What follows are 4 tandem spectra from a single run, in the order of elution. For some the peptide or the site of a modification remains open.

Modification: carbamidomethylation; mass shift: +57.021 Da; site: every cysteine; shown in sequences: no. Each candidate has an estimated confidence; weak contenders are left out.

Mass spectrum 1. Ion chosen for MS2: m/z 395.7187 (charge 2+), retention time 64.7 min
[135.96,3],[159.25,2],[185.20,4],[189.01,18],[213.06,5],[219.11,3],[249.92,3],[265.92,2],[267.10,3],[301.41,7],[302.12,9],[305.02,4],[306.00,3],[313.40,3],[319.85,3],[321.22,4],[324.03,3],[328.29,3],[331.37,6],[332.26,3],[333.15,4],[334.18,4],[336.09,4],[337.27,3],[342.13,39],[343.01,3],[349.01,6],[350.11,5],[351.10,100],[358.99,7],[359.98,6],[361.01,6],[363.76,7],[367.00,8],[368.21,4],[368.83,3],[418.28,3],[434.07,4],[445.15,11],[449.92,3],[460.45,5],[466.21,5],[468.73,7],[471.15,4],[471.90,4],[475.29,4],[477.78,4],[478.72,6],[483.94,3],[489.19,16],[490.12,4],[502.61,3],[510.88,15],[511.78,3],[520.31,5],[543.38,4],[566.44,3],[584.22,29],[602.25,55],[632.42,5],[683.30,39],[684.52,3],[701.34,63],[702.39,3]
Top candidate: SATASALVA
Assignment confidence: highly likely, 95%
Elemental formula: C33H59N9O13 | Precursor mass error: -0.5 ppm | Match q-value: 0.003
Peaks accounted for:
[135.96,3] = unknown,[159.25,2] = unknown,[185.20,4] = unknown,[189.01,18] = y2,[213.06,5] = unknown,[219.11,3] = unknown,[249.92,3] = unknown,[265.92,2] = unknown,[267.10,3] = unknown,[301.41,7] = unknown,[302.12,9] = y3,[305.02,4] = unknown,[306.00,3] = unknown,[313.40,3] = unknown,[319.85,3] = unknown,[321.22,4] = unknown,[324.03,3] = unknown,[328.29,3] = unknown,[331.37,6] = unknown,[332.26,3] = unknown,[333.15,4] = unknown,[334.18,4] = unknown,[336.09,4] = unknown,[337.27,3] = unknown,[342.13,39] = unknown,[343.01,3] = unknown,[349.01,6] = unknown,[350.11,5] = unknown,[351.10,100] = unknown,[358.99,7] = unknown,[359.98,6] = unknown,[361.01,6] = unknown,[363.76,7] = unknown,[367.00,8] = unknown,[368.21,4] = unknown,[368.83,3] = unknown,[418.28,3] = b5,[434.07,4] = unknown,[445.15,11] = unknown,[449.92,3] = unknown,[460.45,5] = unknown,[466.21,5] = unknown,[468.73,7] = unknown,[471.15,4] = b6-H2O,[471.90,4] = unknown,[475.29,4] = unknown,[477.78,4] = unknown,[478.72,6] = unknown,[483.94,3] = unknown,[489.19,16] = b6,[490.12,4] = b6 13C,[502.61,3] = unknown,[510.88,15] = unknown,[511.78,3] = unknown,[520.31,5] = unknown,[543.38,4] = unknown,[566.44,3] = unknown,[584.22,29] = b7-H2O,[602.25,55] = b7,[632.42,5] = unknown,[683.30,39] = b8-H2O,[684.52,3] = unknown,[701.34,63] = b8,[702.39,3] = b8 13C

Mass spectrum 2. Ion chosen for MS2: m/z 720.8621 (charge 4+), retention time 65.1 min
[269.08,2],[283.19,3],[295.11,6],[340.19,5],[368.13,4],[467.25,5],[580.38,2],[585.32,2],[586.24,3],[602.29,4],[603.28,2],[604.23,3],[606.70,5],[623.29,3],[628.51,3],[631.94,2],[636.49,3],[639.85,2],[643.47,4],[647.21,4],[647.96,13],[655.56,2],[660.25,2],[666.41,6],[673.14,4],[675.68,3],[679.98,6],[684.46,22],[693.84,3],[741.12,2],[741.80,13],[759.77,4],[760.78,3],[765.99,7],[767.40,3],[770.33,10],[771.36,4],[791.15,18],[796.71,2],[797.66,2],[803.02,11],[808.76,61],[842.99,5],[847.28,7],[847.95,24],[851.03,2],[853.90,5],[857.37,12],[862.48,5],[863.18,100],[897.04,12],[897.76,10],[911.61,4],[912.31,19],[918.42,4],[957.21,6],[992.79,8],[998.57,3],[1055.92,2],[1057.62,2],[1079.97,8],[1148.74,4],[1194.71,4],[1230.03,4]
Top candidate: KAASAPVAAPKSSSKKEEDLDPSQYFE
Assignment confidence: highly likely, 90%
Elemental formula: C126H198N32O45 | Precursor mass error: +0.1 ppm | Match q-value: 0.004
Peaks accounted for:
[269.08,2] = unknown,[283.19,3] = unknown,[295.11,6] = y2,[340.19,5] = unknown,[368.13,4] = unknown,[467.25,5] = unknown,[580.38,2] = unknown,[585.32,2] = unknown,[586.24,3] = y4,[602.29,4] = unknown,[603.28,2] = unknown,[604.23,3] = unknown,[606.70,5] = unknown,[623.29,3] = unknown,[628.51,3] = unknown,[631.94,2] = unknown,[636.49,3] = unknown,[639.85,2] = unknown,[643.47,4] = unknown,[647.21,4] = unknown,[647.96,13] = unknown,[655.56,2] = unknown,[660.25,2] = unknown,[666.41,6] = unknown,[673.14,4] = unknown,[675.68,3] = unknown,[679.98,6] = unknown,[684.46,22] = unknown,[693.84,3] = unknown,[741.12,2] = unknown,[741.80,13] = unknown,[759.77,4] = unknown,[760.78,3] = unknown,[765.99,7] = unknown,[767.40,3] = b9,[770.33,10] = y6,[771.36,4] = y6 13C,[791.15,18] = unknown,[796.71,2] = unknown,[797.66,2] = unknown,[803.02,11] = unknown,[808.76,61] = b24+++,[842.99,5] = unknown,[847.28,7] = unknown,[847.95,24] = unknown,[851.03,2] = unknown,[853.90,5] = unknown,[857.37,12] = unknown,[862.48,5] = unknown,[863.18,100] = b25+++,[897.04,12] = unknown,[897.76,10] = unknown,[911.61,4] = unknown,[912.31,19] = unknown,[918.42,4] = unknown,[957.21,6] = unknown,[992.79,8] = b11,[998.57,3] = unknown,[1055.92,2] = unknown,[1057.62,2] = y18++,[1079.97,8] = unknown,[1148.74,4] = unknown,[1194.71,4] = unknown,[1230.03,4] = unknown

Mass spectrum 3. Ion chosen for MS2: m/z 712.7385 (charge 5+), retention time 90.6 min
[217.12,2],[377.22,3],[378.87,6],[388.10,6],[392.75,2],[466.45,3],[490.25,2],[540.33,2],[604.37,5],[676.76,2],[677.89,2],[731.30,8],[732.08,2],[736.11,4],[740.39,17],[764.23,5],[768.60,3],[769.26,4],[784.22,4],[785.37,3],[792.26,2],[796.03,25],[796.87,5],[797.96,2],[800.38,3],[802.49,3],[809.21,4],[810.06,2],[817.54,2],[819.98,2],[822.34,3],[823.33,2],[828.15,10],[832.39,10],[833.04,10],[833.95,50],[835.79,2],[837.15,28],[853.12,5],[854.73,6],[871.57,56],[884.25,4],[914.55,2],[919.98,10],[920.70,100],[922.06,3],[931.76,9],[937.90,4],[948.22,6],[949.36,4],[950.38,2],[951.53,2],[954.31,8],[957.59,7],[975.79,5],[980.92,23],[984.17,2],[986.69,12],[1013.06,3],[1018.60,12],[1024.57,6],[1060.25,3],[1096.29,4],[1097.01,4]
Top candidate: SECINPTFIIGHPQMMSPLAKYHRSDAGLCE
Assignment confidence: highly likely, 90%
Elemental formula: C153H239N43O47S4 | Precursor mass error: +1.3 ppm | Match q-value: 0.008
Peaks accounted for:
[217.12,2] = b2,[377.22,3] = b3,[378.87,6] = unknown,[388.10,6] = unknown,[392.75,2] = unknown,[466.45,3] = unknown,[490.25,2] = b4,[540.33,2] = unknown,[604.37,5] = unknown,[676.76,2] = unknown,[677.89,2] = unknown,[731.30,8] = y19+++,[732.08,2] = unknown,[736.11,4] = unknown,[740.39,17] = unknown,[764.23,5] = unknown,[768.60,3] = unknown,[769.26,4] = unknown,[784.22,4] = unknown,[785.37,3] = unknown,[792.26,2] = unknown,[796.03,25] = y21+++,[796.87,5] = unknown,[797.96,2] = unknown,[800.38,3] = unknown,[802.49,3] = b7,[809.21,4] = unknown,[810.06,2] = unknown,[817.54,2] = unknown,[819.98,2] = unknown,[822.34,3] = unknown,[823.33,2] = unknown,[828.15,10] = unknown,[832.39,10] = unknown,[833.04,10] = unknown,[833.95,50] = unknown,[835.79,2] = unknown,[837.15,28] = unknown,[853.12,5] = unknown,[854.73,6] = unknown,[871.57,56] = y23+++,[884.25,4] = unknown,[914.55,2] = unknown,[919.98,10] = b16-H2O++,[920.70,100] = unknown,[922.06,3] = unknown,[931.76,9] = unknown,[937.90,4] = unknown,[948.22,6] = unknown,[949.36,4] = unknown,[950.38,2] = unknown,[951.53,2] = unknown,[954.31,8] = unknown,[957.59,7] = unknown,[975.79,5] = unknown,[980.92,23] = unknown,[984.17,2] = unknown,[986.69,12] = unknown,[1013.06,3] = unknown,[1018.60,12] = y27-H2O+++ or y27-NH3+++,[1024.57,6] = unknown,[1060.25,3] = unknown,[1096.29,4] = unknown,[1097.01,4] = unknown

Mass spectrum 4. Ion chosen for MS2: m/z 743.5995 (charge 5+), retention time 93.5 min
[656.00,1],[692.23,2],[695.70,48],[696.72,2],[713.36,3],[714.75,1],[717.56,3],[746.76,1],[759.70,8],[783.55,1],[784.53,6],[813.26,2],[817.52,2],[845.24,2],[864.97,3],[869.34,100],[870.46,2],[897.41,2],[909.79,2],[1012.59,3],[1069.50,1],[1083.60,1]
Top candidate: [Acetyl]-AQPQNVPTFKLVLVGDGGTGKTTFVKRHLTGEFE
Assignment confidence: more likely than not, 65%
Peaks accounted for:
[656.00,1] = unknown,[692.23,2] = unknown,[695.70,48] = y6,[696.72,2] = y6 13C,[713.36,3] = y20+++,[714.75,1] = unknown,[717.56,3] = b21+++,[746.76,1] = unknown,[759.70,8] = unknown,[783.55,1] = unknown,[784.53,6] = unknown,[813.26,2] = unknown,[817.52,2] = unknown,[845.24,2] = unknown,[864.97,3] = unknown,[869.34,100] = unknown,[870.46,2] = unknown,[897.41,2] = y25+++,[909.79,2] = unknown,[1012.59,3] = unknown,[1069.50,1] = unknown,[1083.60,1] = unknown

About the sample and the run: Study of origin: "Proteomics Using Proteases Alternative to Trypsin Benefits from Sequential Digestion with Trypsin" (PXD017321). Biological source: Schizosaccharomyces pombe OY26. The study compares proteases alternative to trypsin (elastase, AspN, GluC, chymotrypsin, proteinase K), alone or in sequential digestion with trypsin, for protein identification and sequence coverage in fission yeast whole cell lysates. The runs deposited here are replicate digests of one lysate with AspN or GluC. The sample: strain: oy26; material: whole cell lysate; extract: in-gel digest with GluC. Digestion protease: Glu-C. Precursors were fragmented using CID; instrument: LTQ Orbitrap Elite. Fragment tolerance: 0.5 m/z.